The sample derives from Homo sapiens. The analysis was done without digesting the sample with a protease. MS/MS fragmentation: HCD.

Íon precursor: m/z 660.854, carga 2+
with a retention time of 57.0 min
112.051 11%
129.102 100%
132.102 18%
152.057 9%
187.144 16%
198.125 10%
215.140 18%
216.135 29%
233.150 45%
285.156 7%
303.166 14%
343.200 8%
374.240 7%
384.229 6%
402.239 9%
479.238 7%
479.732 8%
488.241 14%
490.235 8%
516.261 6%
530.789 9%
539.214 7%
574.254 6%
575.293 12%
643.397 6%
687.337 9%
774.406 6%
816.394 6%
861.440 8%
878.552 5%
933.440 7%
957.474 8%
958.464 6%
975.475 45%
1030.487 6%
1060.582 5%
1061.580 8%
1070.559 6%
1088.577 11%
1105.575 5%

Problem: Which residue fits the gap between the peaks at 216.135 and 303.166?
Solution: The gap is 87.031, which matches serine (S), residue mass 87.032.

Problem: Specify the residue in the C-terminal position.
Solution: That is leucine or isoleucine (L/I).

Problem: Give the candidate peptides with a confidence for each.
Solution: SKSVKEDSNLTL
Chance of being right: 99%

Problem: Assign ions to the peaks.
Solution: 233.150 = y2, 975.475 = b9, 216.135 = b2, 215.140 = y2-H2O, 132.102 = y1, 488.241 = b9^2, 303.166 = b3, 198.125 = b2-H2O, 402.239 = b4, 861.440 = b8, 479.732 = b9-NH3^2, 957.474 = b9-H2O, 285.156 = b3-H2O, 479.238 = b9-H2O^2, 374.240 = a4, 384.229 = b4-H2O, 774.406 = b7, 1070.559 = b10-H2O, 1105.575 = y10

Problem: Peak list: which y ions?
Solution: y1, y2 and y10.

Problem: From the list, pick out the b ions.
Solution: b2, b3, b4, b7, b8 and b9.